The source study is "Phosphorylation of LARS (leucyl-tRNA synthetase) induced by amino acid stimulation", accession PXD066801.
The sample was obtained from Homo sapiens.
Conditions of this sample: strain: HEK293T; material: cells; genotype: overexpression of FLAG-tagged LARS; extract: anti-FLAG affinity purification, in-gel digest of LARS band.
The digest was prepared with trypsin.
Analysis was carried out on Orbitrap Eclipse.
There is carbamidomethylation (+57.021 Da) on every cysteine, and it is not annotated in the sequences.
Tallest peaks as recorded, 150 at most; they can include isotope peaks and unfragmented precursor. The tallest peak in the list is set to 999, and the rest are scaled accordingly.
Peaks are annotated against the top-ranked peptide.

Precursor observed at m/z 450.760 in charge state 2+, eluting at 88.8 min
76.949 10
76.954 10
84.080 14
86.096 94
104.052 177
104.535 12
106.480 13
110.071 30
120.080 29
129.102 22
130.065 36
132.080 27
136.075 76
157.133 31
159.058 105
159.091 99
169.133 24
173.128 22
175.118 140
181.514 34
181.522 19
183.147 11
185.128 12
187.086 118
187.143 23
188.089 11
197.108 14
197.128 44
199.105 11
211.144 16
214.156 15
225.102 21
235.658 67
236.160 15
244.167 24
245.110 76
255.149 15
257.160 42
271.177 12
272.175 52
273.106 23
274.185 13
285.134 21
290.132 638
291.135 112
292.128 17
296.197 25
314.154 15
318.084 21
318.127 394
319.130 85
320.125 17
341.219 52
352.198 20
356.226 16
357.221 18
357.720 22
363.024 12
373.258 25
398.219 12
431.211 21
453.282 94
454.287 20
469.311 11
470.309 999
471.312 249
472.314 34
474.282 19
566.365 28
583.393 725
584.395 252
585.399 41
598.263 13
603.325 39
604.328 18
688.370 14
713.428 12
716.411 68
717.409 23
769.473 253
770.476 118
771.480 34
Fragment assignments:
mz,ion
470.309,y4
583.393,y5
290.132,a2
318.127,b2
769.473,y6
584.395,y5 isotope
471.312,y4 isotope
104.052,imm. M
175.118,y1
770.476,y6 isotope
291.135,a2 isotope
159.091,imm. W
453.282,y4-NH3
86.096,imm. L/I
319.130,b2 isotope
235.658,y4^2
197.128,internal PV
257.160,y2-NH3
585.399,y5 2nd isotope
472.314,y4 2nd isotope
771.480,y6 2nd isotope
566.365,y5-NH3
296.197,internal PVV
373.258,y3
169.133,internal PV-CO
431.211,b3
454.287,y4-NH3 isotope
211.144,internal LP
356.226,y3-NH3
236.160,y4^2 isotope
274.185,y2
183.147,internal LP-CO
Rank 1: MWLPVVR - 99%
Modified residues: none
Elemental formula: C43H69N11O8S
Explained intensity: 78%
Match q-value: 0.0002
Specificity: one end was not made by the enzyme
Order taken from the database: none